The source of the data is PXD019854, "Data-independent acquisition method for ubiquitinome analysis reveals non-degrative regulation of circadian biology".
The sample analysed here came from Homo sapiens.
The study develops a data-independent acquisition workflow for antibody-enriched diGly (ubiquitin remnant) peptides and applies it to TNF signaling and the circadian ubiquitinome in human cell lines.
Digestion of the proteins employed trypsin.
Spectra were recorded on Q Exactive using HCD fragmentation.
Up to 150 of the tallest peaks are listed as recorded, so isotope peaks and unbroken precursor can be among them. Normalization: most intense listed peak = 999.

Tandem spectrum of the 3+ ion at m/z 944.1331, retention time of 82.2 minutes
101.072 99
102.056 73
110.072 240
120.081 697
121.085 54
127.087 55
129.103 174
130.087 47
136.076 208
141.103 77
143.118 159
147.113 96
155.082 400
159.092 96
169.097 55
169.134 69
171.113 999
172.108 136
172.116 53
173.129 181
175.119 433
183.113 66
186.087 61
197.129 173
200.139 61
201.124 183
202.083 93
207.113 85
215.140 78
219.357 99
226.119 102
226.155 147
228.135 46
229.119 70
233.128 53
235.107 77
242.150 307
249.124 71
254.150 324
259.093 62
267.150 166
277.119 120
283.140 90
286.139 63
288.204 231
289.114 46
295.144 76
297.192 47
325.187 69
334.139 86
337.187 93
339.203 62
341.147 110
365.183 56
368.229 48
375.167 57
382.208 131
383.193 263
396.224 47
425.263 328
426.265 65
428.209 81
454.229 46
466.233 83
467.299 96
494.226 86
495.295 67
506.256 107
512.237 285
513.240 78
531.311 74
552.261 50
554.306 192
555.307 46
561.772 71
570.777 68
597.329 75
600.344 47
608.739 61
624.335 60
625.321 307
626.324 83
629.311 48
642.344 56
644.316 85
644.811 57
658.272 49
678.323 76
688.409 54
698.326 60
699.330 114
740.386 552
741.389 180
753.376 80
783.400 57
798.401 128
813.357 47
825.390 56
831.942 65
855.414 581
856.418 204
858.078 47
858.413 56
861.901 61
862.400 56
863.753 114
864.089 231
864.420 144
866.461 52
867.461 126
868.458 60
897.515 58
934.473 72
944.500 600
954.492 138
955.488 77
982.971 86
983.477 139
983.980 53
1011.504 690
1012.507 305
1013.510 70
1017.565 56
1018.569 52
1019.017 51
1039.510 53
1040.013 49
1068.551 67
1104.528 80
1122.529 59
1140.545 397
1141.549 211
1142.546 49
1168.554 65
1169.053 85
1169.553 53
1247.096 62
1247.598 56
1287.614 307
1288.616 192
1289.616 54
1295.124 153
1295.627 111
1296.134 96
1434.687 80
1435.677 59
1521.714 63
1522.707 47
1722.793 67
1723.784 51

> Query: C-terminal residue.
R, arginine.

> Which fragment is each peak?
mz,ion
175.119,y1
288.204,y2
425.263,y3
554.306,y4
740.386,y5
855.414,y6
428.209,y6(2+)
1011.504,y8
506.256,y8(2+)
1140.545,y9
570.777,y9(2+)
1287.614,y10
644.316,y10(2+)
1434.687,y11
1521.714,y12
1722.793,y14
861.901,y14(2+)
982.971,y15(2+)
1039.510,y16(2+)
1168.554,y18(2+)
1295.124,y21(2+)
863.753,y21(3+)
171.113,b2
242.150,b3
339.203,b4
396.224,b5
495.295,b6
624.335,b7
753.376,b8
866.461,b9
1122.529,y9-H2O
561.772,y9-H2O(2+)
143.118,a2
368.229,a5
467.299,a6
127.087,PG-CO internal
141.103,AP-CO internal
155.082,PG internal
169.097,AP internal
201.124,VE-CO internal
202.083,SN internal
207.113,SF-CO internal
226.119,GAP internal
229.119,VE internal
235.107,SF internal
249.124,FE-CO internal
254.150,PGV internal
259.093,EE internal
267.150,FF-CO internal
277.119,FE internal
283.140,GAPG internal
286.139,GVE internal
289.114,SNS internal
295.144,FF internal
325.187,APGV internal
334.139,FEG internal
383.193,PGVE internal
512.237,PGVEE internal
625.321,PGVEEI internal
102.056,Imm-E
110.072,Imm-H
120.081,Imm-F
159.092,Imm-W
121.085,Imm-F iso1
172.116,b2 iso1
426.265,y3 iso1
513.240,PGVEE internal iso1
555.307,y4 iso1
626.324,PGVEEI internal iso1
741.389,y5 iso1
856.418,y6 iso1
862.400,y14(2+) iso1
864.089,y21(3+) iso1
864.420,y21(3+) iso2
983.477,y15(2+) iso1
983.980,y15(2+) iso2
1012.507,y8 iso1
1013.510,y8 iso2
1040.013,y16(2+) iso1
1141.549,y9 iso1
1142.546,y9 iso2
1169.053,y18(2+) iso1
1169.553,y18(2+) iso2
1288.616,y10 iso1
1289.616,y10 iso2
1295.627,y21(2+) iso1
1296.134,y21(2+) iso2
1522.707,y12 iso1
1723.784,y14 iso1

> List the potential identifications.
IGAPGVEEIK(gg)SNSFFEGVDWEHIR, high, 99%